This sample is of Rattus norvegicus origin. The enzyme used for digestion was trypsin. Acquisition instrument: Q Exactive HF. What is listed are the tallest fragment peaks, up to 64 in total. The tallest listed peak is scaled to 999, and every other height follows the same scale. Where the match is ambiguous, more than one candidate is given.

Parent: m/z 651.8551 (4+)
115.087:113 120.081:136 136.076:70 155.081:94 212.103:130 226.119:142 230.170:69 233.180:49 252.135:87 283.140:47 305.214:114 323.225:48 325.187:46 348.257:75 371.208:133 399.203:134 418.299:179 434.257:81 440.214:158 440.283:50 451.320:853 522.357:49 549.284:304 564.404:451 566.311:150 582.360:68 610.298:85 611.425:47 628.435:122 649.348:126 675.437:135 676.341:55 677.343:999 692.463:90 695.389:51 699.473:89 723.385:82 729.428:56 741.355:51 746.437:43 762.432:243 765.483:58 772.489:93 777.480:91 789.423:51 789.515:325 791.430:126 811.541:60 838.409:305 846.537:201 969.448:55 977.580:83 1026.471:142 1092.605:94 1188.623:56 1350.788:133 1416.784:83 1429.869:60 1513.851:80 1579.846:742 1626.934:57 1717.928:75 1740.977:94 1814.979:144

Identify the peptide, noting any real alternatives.
[TMTpro]-EDQLPPGFPNIDMGPQLK[TMTpro] [confident]

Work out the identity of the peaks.
F immonium: 120.081
PG internal: 155.081
PN internal: 212.103
PQ internal: 226.119
PPG internal: 252.135
GPQ internal: 283.140
intact tag: 305.214
PNI internal: 325.187
PPGF internal: 399.203
b1: 434.257
PNID internal: 440.214
y1: 451.320
b2: 549.284
y2: 564.404
PPGFPN internal: 610.298
a3: 649.348
y3-17: 675.437
b3: 677.343
y3: 692.463
y4-17: 772.489
y4: 789.515
y5: 846.537
y6: 977.580
y7: 1092.605
b8: 1188.623
y10: 1416.784
y13: 1717.928
y14: 1814.979

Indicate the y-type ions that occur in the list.
y1, y2, y3, y4, y5, y6, y7, y10, y13 and y14.

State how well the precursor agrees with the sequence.
The computed m/z is 651.8551; the error is therefore -0.1 ppm.